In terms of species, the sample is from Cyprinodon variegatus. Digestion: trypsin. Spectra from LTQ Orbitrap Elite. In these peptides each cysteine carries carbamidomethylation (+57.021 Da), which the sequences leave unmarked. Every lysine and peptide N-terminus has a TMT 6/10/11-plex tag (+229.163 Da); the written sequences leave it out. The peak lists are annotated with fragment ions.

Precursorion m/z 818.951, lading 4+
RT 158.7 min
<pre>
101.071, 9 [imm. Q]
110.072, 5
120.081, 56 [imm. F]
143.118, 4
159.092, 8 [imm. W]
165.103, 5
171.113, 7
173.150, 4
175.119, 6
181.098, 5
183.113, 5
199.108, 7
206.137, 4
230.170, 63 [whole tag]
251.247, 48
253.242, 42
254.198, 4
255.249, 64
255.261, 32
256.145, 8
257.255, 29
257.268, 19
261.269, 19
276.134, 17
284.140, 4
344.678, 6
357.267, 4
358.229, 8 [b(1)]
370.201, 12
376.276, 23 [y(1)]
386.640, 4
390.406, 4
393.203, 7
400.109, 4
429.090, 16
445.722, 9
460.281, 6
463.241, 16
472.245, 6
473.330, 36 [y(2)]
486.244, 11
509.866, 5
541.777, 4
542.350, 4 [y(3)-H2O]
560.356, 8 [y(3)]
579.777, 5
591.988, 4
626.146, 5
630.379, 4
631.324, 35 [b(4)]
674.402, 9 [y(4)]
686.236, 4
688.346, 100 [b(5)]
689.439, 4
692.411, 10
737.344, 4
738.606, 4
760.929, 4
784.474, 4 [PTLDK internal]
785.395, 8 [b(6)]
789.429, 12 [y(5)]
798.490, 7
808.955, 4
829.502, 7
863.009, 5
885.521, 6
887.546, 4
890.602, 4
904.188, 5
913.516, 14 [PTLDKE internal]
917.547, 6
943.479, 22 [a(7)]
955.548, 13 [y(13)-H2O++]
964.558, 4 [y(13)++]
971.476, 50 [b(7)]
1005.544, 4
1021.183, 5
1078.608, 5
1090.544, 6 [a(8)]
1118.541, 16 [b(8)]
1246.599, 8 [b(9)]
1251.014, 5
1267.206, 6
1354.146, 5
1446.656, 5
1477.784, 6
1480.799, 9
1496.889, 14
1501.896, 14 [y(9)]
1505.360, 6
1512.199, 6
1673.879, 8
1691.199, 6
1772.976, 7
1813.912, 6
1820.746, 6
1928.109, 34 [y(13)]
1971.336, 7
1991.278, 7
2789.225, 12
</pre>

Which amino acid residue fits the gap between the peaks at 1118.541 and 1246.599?
Between the peaks lies a gap of 128.058, matching glutamine (Q), for which the residue mass is 128.059.

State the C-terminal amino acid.
The residue is lysine (K).

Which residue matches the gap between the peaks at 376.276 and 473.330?
The gap is 97.054, which matches proline (P), residue mass 97.053.

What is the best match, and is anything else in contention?
QTGDGPWFQVPTLDKELIDNSPK
Chance of being right: 0.99

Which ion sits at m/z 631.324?
The peak at m/z 631.324 is assigned to b(4), which represents the first 4 residues (QTGD), charge 1+.